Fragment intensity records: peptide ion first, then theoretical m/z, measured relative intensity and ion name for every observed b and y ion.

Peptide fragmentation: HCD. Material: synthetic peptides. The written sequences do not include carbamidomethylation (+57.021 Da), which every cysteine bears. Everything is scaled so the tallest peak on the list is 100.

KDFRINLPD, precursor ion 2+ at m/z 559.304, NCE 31
231.10 / 100 y2
244.13 / 2 b2
344.18 / 4 y3
387.72 / 6 b6^2
444.26 / 16 b7^2
492.78 / 8 b8^2
547.30 / 2 b4
660.38 / 3 b5
774.43 / 12 b6
874.48 / 10 y7
887.51 / 40 b7
989.51 / 18 y8

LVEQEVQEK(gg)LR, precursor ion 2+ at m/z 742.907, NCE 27
175.12 / 25 y1
213.16 / 50 b2
288.20 / 20 y2
342.20 / 24 b3
470.26 / 14 b4
508.28 / 2 y7^2
530.34 / 28 y3
572.31 / 26 y8^2
599.30 / 35 b5
636.83 / 69 y9^2
659.38 / 49 y4
686.36 / 27 y10^2
698.37 / 17 b6
787.44 / 100 y5
826.43 / 6 b7
886.51 / 86 y6
955.47 / 7 b8
1015.55 / 76 y7
1143.61 / 52 y8
1197.61 / 6 b9
1272.65 / 67 y9
1310.70 / 6 b10
1371.72 / 2 y10

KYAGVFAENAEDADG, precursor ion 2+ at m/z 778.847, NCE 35
191.07 / 89 y2
262.10 / 16 y3
292.17 / 12 b2
363.20 / 37 b3
369.20 / 4 b7^2
377.13 / 7 y4
420.22 / 9 b4
433.72 / 4 b8^2
490.75 / 9 b9^2
506.17 / 6 y5
519.29 / 100 b5
526.26 / 23 b10^2
577.21 / 5 y6
666.36 / 51 b6
737.40 / 46 b7
866.44 / 47 b8
980.48 / 31 b9
1051.52 / 23 b10
1180.56 / 8 b11
1295.59 / 12 b12

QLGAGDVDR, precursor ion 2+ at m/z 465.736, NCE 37
175.12 / 61 y1
242.15 / 5 b2
290.15 / 10 y2
299.17 / 2 b3
389.21 / 65 y3
504.24 / 14 y4
561.26 / 70 y5
632.30 / 16 y6
689.32 / 100 y7
802.41 / 9 y8

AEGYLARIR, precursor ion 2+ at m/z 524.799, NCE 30
175.12 / 34 y1
201.09 / 24 b2
258.11 / 16 b3
288.20 / 5 y2
314.72 / 4 y5^2
396.25 / 2 y6^2
421.17 / 4 b4
424.76 / 100 y7^2
444.30 / 3 y3
489.28 / 10 y8^2
515.34 / 6 y4
628.43 / 7 y5
761.39 / 15 b7
848.51 / 11 y7
874.48 / 10 b8

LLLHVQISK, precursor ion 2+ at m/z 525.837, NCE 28
147.11 / 16 y1
227.18 / 65 b2
234.14 / 25 y2
340.26 / 6 b3
347.23 / 8 y3
352.73 / 3 b6^2
356.21 / 42 y6^2
412.75 / 100 y7^2
452.78 / 2 b8^2
469.30 / 44 y8^2
475.29 / 17 y4
477.32 / 13 b4
574.36 / 40 y5
576.39 / 12 b5
704.45 / 19 b6
711.41 / 63 y6
817.53 / 12 b7
824.50 / 62 y7
904.56 / 5 b8
937.58 / 6 y8

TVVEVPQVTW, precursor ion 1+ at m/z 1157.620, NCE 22
429.23 / 6 b4
528.30 / 11 b5
630.32 / 100 y5
729.39 / 5 y6
753.41 / 6 b7
852.48 / 24 b8
858.44 / 3 y7
953.53 / 10 b9
957.50 / 2 y8

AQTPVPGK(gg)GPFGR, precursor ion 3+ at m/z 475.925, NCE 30
175.12 / 4 y1
200.10 / 30 b2
232.14 / 3 y2
238.63 / 3 y4^2
301.15 / 9 b3
379.21 / 5 y3
388.21 / 3 y6^2
416.72 / 2 y7^2
465.25 / 100 y8^2
497.27 / 2 b5
514.79 / 7 y9^2
533.28 / 32 y5
563.31 / 7 y10^2
613.84 / 11 y11^2
651.35 / 2 b7
775.42 / 4 y6
832.44 / 8 y7
929.50 / 55 y8
1028.56 / 4 y9

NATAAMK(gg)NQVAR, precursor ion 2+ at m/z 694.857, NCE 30
175.12 / 15 y1
186.09 / 16 b2
246.16 / 19 y2
287.14 / 26 b3
345.22 / 12 y3
358.17 / 10 b4
429.21 / 16 b5
473.28 / 9 y4
480.76 / 11 y7^2
516.27 / 18 y8^2
551.79 / 19 y9^2
587.33 / 47 y5
602.32 / 17 y10^2
637.84 / 25 y11^2
802.39 / 8 b7
829.46 / 40 y6
960.50 / 64 y7
1031.54 / 100 y8
1102.58 / 74 y9
1203.63 / 20 y10

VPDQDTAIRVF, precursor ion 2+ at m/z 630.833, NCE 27
166.09 / 2 y1
197.13 / 4 b2
265.15 / 1 y2
312.16 / 3 b3
421.26 / 8 y3
440.21 / 2 b4
475.26 / 1 y8^2
498.76 / 10 b9^2
534.34 / 4 y4
548.29 / 6 b10^2
555.24 / 3 b5
581.30 / 100 y10^2
605.38 / 6 y5
706.42 / 10 y6
821.45 / 11 y7
949.51 / 8 y8
1064.54 / 16 y9
1161.59 / 6 y10